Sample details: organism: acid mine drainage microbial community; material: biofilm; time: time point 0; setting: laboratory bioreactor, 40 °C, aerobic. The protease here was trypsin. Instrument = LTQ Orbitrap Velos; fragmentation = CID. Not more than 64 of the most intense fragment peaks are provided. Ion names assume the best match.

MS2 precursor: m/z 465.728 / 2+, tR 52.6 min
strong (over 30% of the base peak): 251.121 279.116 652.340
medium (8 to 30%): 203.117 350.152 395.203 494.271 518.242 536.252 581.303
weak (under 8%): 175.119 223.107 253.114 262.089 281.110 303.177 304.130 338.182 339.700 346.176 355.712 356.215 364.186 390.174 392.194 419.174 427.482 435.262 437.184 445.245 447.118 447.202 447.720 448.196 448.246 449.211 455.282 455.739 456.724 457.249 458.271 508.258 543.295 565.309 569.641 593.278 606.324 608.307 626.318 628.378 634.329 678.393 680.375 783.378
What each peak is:
ion	m/z
y1	175.119
a2	251.121
b2	279.116
y2	338.182
b3	350.152
y7^2	392.194
y3	395.203
b4-H2O	419.174
b4	437.184
parent-H2O^2	456.724
y4	494.271
a5	508.258
b5-H2O	518.242
b5	536.252
y5	581.303
b6	593.278
y6-H2O	634.329
y6	652.340
y7	783.378
Match: FMASVGYR
Posterior probability: 0.99
Modified residues: none | Calculated mass: 929.4429 Da | Cleavages seen: 7 of 7 | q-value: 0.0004